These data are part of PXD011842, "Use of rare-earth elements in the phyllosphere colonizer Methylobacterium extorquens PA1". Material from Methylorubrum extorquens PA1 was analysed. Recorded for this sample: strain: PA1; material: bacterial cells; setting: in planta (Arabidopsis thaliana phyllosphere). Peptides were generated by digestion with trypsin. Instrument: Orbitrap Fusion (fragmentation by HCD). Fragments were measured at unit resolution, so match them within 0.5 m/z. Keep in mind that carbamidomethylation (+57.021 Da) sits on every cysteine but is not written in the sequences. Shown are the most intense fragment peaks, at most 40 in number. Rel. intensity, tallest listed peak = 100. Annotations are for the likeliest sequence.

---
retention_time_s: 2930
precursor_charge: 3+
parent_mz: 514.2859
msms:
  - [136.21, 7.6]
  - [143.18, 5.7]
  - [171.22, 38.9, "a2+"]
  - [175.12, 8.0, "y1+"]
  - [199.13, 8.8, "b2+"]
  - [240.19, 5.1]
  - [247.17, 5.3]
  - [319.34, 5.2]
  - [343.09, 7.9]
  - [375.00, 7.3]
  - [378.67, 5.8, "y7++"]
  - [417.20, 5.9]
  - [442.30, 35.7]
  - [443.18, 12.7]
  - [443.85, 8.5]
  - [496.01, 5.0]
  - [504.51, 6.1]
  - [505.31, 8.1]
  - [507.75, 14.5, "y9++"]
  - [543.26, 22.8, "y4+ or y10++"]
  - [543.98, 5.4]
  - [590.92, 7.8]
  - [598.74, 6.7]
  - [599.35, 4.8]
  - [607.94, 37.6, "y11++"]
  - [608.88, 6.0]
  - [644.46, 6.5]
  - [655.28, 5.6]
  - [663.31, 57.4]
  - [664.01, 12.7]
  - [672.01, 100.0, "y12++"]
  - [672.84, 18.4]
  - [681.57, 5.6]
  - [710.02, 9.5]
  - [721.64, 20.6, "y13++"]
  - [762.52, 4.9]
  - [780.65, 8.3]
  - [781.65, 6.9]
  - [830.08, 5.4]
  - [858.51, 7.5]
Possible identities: {"VVQEAEEAAAVLRR": "99%"}
PTMs: none; Calculated mass: 1539.8369 Da; Intensity explained: 46%; Backbone bonds with an ion: 6 of 13; Order not fixed by the main ion series: E4-A5, A8-R13